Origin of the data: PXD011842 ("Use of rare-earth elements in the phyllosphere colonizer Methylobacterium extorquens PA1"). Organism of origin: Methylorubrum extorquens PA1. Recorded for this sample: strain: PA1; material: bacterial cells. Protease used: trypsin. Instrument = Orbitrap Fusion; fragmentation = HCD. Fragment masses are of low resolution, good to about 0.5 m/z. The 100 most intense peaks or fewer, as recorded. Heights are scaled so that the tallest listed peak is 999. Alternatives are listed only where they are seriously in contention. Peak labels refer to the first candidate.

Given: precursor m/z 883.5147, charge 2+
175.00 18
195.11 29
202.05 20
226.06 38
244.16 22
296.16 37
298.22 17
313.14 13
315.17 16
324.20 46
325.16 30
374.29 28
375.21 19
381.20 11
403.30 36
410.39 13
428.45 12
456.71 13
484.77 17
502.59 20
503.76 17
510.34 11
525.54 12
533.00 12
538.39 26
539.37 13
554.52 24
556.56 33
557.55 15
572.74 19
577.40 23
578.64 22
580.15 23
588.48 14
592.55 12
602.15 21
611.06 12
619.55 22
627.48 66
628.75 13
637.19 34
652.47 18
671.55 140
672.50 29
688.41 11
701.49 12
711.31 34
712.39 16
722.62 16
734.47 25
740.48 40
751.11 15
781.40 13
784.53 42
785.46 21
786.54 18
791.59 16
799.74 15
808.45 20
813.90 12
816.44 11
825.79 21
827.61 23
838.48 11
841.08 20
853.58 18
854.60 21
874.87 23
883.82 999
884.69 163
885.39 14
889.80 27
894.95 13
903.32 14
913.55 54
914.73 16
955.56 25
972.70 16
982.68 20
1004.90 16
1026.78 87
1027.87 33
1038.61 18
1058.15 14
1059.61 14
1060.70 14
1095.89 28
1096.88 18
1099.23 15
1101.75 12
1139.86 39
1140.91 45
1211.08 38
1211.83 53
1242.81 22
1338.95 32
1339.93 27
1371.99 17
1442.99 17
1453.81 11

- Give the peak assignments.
  374.29 [y3 +AQR] | 671.55 [y6 +PTV] | 784.53 [y7 +I] | 913.55 [y8 +E] | 1026.78 [y9 +L] | 1139.86 [y10 +I] | 1338.95 [y12 +QA] | 791.59 [y14²⁺ +DK] | 428.45 [b4] | 556.56 [b5 +Q] | 627.48 [b6 +A] | 740.48 [b7 +I] | 853.58 [b8 +L] | 982.68 [b9 +E] | 1095.89 [b10 +I] | 410.39 [b4-H2O] | 538.39 [b5-H2O] | 722.62 [b7-H2O] | 874.87 [parent-H2O²⁺] | 672.50 [y6 isotope] | 785.46 [y7 isotope] | 914.73 [y8 isotope] | 1027.87 [y9 isotope] | 1096.88 [b10 isotope] | 1339.93 [y12 isotope]

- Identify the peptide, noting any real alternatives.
  IADKQAILEIPTVAQR
Reliability: almost certain, 98%
Could also be: none

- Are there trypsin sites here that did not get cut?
  1 missed, following K4.

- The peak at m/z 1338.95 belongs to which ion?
  The ion y12 gives the peak at m/z 1338.95; it corresponds to the last 12 residues (QAILEIPTVAQR), charge 1+.